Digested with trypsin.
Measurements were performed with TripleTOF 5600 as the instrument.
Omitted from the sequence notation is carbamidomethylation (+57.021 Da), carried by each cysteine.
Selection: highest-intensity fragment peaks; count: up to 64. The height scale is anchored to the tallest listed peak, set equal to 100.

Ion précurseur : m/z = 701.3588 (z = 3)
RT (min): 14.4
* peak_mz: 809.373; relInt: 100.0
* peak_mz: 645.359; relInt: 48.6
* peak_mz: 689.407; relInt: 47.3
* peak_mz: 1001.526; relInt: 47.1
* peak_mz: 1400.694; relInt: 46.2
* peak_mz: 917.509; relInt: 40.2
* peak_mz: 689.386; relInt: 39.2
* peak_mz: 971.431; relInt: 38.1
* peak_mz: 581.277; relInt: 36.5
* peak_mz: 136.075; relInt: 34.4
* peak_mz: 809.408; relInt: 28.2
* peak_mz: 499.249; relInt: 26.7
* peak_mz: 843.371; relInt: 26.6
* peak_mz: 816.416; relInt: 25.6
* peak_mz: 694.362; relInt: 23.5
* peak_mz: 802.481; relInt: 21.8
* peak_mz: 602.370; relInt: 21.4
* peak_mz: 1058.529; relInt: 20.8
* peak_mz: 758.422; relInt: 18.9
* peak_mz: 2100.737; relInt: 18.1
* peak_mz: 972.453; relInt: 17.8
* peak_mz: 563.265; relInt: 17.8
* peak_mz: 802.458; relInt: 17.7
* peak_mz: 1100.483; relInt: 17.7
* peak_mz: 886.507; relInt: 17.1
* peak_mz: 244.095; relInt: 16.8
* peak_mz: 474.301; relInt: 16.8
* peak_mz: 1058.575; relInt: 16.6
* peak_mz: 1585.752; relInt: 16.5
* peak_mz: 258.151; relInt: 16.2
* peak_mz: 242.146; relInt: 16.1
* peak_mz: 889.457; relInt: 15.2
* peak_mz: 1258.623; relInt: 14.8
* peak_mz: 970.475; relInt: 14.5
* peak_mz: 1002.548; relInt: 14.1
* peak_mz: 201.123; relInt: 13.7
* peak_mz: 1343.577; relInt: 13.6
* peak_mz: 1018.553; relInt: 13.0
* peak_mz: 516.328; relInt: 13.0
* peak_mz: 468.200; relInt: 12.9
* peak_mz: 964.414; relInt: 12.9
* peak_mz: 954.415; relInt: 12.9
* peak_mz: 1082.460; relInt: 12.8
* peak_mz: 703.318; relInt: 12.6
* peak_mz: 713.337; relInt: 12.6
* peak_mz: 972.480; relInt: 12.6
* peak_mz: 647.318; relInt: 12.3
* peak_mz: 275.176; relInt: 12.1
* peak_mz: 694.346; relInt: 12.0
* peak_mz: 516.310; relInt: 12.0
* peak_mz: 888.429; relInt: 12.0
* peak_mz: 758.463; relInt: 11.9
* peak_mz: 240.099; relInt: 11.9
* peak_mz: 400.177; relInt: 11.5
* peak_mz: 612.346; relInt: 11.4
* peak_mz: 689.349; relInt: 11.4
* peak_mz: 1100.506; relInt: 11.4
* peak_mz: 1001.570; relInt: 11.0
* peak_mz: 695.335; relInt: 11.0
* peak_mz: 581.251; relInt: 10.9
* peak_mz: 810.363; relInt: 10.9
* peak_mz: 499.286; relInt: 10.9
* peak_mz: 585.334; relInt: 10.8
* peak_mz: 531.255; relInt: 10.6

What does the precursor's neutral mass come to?
2101.055 Da, from (m/z − 1.00728) × 3.

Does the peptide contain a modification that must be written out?
Modifications to report: none.

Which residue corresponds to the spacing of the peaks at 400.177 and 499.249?
They sit 99.072 apart, and that matches valine (V) (residue mass 99.068).

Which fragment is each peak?
474.301 = y4, 602.370 = y5, 689.386 = y6, 802.481 = y7, 917.509 = y8, 1018.553 = y9, 400.177 = b4, 499.249 = b5, 713.337 = b7, 970.475 = b10, 585.334 = y5-NH3, 1001.526 = y9-NH3, 1258.623 = y12-H2O, 695.335 = b7-H2O, 809.408 = b8-NH3

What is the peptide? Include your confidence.
VNGEVVDISGNTDLSQSVLR 99%

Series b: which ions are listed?
b4, b5, b7 and b10.

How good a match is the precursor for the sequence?
With a calculated m/z of 701.3623, the error comes to -5.0 ppm.

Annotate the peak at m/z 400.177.
For m/z 400.177, the assignment is b4: the first 4 residues (VNGE), charge 1+.

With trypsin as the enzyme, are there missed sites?
None present.